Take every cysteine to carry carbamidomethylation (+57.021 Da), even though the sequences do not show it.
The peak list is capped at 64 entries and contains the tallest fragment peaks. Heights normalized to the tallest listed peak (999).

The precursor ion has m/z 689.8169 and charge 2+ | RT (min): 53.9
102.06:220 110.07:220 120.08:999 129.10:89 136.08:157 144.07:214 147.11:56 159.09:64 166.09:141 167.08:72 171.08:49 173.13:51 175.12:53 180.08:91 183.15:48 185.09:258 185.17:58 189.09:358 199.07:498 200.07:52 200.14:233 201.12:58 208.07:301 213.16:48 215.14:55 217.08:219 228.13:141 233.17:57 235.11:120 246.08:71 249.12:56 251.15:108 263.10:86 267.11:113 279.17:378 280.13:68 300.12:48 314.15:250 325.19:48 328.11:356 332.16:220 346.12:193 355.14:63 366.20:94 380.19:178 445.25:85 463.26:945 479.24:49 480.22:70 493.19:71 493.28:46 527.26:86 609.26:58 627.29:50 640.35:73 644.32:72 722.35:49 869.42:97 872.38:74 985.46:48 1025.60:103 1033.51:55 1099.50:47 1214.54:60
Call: DTEFIEHLNNF (confidence 99%)
PTMs: none
Molecular formula: C62H87N15O21
Theoretical neutral mass: 1377.6201 Da
Explained intensity: 54%
Bonds covered: 8 of 10
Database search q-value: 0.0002
Protein: ATP-dependent 6-phosphofructokinase subunit beta (PFK2, P16862)
Annotation: 102.06 [imm E] | 110.07 [imm H] | 120.08 [imm F] | 166.09 [y1] | 189.09 [a2] | 199.07 [b2-H2O] | 200.14 [internal LN-CO] | 217.08 [b2] | 228.13 [internal LN] | 251.15 [internal HL] | 263.10 [y2-NH3] | 267.11 [internal EH] | 280.13 [y2] | 314.15 [y5-NH3(2+)] | 328.11 [b3-H2O] | 346.12 [b3] | 380.19 [internal IEH] | 479.24 [internal HLNN] | 493.19 [b4] | 493.28 [internal IEHL] | 527.26 [internal FIEH] | 627.29 [y5-NH3] | 644.32 [y5] | 869.42 [y7-NH3] | 872.38 [b7] | 985.46 [b8] | 1033.51 [y8] | 1099.50 [b9]

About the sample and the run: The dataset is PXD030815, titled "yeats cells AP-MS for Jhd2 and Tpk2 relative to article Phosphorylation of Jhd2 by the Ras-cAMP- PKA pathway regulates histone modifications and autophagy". Sample source (organism): Saccharomyces cerevisiae. Experimental condition: material: affinity-purified protein complexes from cell lysate; medium: YPD rich medium; time: grown to OD600 1.0; extract: anti-FLAG or IgG bead affinity purification, on-bead trypsin digest. Digestion enzyme: trypsin. The instrument in this experiment was Q Exactive HF; ions were fragmented by HCD.